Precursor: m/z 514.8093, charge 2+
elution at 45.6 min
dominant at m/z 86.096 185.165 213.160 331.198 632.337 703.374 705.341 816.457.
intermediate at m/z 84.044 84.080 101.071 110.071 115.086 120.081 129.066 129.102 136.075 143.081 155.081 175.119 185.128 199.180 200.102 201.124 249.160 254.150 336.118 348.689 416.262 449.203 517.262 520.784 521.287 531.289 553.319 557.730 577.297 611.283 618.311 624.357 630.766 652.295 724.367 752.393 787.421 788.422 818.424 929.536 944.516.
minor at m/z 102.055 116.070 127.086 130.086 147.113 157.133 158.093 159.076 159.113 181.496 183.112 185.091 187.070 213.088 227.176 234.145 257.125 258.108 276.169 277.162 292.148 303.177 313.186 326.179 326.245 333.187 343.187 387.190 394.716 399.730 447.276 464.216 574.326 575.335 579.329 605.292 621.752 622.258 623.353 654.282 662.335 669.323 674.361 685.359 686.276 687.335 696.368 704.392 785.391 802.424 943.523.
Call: VLLATDVAAR, 80% / VLIATDVAAR, 15%
These differ only by I and L, which have the same mass.
Observed mass: 1027.604 Da
Labelled peaks (top candidate): 86.10 imm L/I, 158.09 y1-NH3, 175.12 y1, 185.17 a2, 213.16 b2, 326.25 b3, 343.19 y7-H2O++, 387.19 int. ATDV, 399.73 y8-H2O++, 416.26 y4, 531.29 y5, 632.34 y6, 685.36 y7-H2O, 703.37 y7, 816.46 y8, 929.54 y9
Probable second peptide in the scan: GAAADDPGVYAHLAGR/3 at m/z 514.25, with 129.07 b2, 200.10 b3, 303.18 y3, 553.32 y5, 624.36 y6, 787.42 y7

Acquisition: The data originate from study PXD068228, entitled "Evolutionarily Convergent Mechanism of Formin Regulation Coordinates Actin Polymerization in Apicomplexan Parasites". Material from Toxoplasma gondii ME49 was analysed. Conditions of this sample: strain: ME49; extract: in-gel tryptic digest. Proteolysis: trypsin. Measurements were performed with Orbitrap Eclipse as the instrument.